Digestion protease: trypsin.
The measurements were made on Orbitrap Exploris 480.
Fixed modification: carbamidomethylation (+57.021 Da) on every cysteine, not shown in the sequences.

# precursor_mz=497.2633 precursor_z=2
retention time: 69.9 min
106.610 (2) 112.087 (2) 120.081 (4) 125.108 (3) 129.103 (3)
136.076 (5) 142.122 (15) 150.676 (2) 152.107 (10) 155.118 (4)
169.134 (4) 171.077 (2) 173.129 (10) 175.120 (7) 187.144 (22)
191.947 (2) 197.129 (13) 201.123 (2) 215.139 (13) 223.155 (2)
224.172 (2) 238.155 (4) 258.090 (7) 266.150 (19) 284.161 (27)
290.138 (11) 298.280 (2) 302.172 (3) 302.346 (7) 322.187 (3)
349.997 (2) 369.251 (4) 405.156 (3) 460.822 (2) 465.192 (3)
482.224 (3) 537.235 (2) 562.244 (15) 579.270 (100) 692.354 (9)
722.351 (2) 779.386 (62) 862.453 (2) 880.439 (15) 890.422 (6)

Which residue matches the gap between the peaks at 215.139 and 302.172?
The spacing comes out at 87.033. That corresponds to serine (S), residue mass 87.032.

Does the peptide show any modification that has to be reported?
No.

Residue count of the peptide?
It contains 8 residues.

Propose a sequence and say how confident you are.
- LTSIPCFR (confidence 99%)

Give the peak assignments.
y4 at 579.270 | y6 at 779.386 | b3-H2O at 284.161 | a2 at 187.144 | y7 at 880.439 | y4-NH3 at 562.244 | b2-H2O at 197.129 | b2 at 215.139 | y4++ at 290.138 | int. SI-CO at 173.129 | y5 at 692.354 | int. PC at 258.090 | y1 at 175.120 | immonium F at 120.081 | y2 at 322.187 | int. PCF at 405.156 | y3-NH3 at 465.192 | b3 at 302.172 | immonium R-NH3 at 112.087 | int. SI at 201.123

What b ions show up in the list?
b2 and b3.

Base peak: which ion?
The ion y4 accounts for m/z 579.270: the last 4 residues (PCFR), charge 1+.